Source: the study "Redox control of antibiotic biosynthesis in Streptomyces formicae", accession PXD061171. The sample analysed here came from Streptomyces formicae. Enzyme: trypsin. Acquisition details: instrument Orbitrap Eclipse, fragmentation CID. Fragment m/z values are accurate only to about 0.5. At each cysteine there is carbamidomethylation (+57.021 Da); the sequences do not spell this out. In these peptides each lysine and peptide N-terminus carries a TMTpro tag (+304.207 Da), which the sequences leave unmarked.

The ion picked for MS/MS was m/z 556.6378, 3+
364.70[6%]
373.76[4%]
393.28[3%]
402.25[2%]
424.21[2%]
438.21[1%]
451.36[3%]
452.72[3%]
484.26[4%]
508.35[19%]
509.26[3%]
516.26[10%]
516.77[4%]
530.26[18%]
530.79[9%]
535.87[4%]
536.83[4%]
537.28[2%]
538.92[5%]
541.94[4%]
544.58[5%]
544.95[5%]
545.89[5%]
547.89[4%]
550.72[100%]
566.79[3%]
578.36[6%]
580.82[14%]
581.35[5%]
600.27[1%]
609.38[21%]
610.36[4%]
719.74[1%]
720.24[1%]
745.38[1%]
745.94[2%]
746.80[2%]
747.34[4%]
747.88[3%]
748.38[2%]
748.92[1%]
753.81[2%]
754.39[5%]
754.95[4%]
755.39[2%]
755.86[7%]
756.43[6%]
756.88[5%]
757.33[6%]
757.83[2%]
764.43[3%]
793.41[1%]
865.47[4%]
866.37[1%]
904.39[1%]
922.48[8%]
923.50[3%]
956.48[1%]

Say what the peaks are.
451.36 (y1), 508.35 (y2), 509.26 (y2 M+1), 530.26 (b7 2+), 550.72 (precursor-H2O 3+), 578.36 (b3), 580.82 (b8 2+), 609.38 (y3), 764.43 (b4), 865.47 (b5), 866.37 (b5 M+1), 922.48 (b6), 923.50 (b6 M+1)

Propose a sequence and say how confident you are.
#1 SGEWTGHTGK (99%)

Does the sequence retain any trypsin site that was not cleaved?
Zero.

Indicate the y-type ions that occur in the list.
y1, y2 and y3.

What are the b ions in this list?
b3, b4, b5, b6, b7 and b8.

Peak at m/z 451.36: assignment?
The peak at m/z 451.36 belongs to y1, i.e. the last residue (K), charge 1+.